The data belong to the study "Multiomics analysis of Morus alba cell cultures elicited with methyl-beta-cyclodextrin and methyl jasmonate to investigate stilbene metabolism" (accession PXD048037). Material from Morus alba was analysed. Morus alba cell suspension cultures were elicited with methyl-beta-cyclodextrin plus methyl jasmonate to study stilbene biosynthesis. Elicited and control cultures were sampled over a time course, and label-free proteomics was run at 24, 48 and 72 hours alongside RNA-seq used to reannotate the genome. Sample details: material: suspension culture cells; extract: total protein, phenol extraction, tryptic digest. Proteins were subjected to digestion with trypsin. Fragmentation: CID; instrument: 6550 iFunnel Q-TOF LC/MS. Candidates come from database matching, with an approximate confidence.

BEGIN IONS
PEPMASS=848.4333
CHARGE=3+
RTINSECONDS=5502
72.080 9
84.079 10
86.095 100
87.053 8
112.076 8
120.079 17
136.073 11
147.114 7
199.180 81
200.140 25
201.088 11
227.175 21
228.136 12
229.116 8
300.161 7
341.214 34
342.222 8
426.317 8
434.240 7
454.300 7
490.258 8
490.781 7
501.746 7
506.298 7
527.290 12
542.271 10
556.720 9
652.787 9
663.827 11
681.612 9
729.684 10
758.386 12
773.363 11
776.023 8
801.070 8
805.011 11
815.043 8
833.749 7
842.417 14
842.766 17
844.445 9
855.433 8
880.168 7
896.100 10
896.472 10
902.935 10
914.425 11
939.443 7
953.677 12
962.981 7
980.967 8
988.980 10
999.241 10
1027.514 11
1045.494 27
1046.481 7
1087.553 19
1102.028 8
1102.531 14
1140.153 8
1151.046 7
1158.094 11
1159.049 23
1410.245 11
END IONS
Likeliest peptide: LLNINGNYISDEGIDEVKDFFK 0.90
Bonds covered: 7 of 21
Protein match: RAN GTPase-activating protein 1 (L484_025069, W9QKM4)
Order not fixed by the main ion series: N5-N7, Y8-D11, E12-I14, D15-F21
Peak identities: imm. V at 72.080, imm. L/I at 86.095, imm. F at 120.079, imm. Y at 136.073, y1 at 147.114, a2 at 199.180, internal LN-CO at 200.140, b2 at 227.175, internal LN at 228.136, internal ID at 229.116, b3 at 341.214, b4 at 454.300, y11 2+ at 663.827, parent-H2O 3+ at 842.417, parent-NH3 3+ at 842.766, y15 2+ at 902.935, y8 at 1027.514, y18 2+ at 1045.494, y19 2+ at 1102.028, y19 2+ isotope at 1102.531, y20 2+ at 1159.049